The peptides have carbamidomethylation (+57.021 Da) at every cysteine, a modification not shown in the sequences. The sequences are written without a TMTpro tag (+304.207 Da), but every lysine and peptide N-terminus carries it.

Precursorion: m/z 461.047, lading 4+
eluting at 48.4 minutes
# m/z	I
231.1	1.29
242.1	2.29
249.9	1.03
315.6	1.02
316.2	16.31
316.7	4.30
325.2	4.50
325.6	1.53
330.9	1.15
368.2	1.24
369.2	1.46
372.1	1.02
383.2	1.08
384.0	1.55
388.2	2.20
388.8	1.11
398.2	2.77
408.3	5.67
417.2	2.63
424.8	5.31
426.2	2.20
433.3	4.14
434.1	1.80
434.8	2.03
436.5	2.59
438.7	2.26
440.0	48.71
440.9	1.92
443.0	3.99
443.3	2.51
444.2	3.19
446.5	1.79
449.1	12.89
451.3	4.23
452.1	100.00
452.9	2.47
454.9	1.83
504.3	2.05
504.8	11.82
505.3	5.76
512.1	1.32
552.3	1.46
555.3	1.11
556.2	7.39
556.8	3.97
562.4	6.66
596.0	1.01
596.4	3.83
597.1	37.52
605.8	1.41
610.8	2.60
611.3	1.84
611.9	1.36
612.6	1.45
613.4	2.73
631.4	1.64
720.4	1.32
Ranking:
1. KVTAPSPTK	99%
Chemical formula: C65[13C]21H148N14[15N]6O22 | Calculated mass: 1840.1604 Da | Bonds covered: 3 of 8 | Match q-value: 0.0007 | Protein's organism: Streptomyces formicae
Assigned peaks: y3-18(2+) = 316.2, y5(2+) = 417.2, y1-18 = 433.3, y1 = 451.3, b4(2+) = 504.8, b6(2+) = 597.1

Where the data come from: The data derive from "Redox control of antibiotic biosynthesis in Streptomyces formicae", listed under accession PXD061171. Sample origin: Streptomyces formicae. Protease: trypsin. MS2 spectra: CID, acquired on Orbitrap Eclipse. Expect fragment mass errors of up to 0.5 m/z.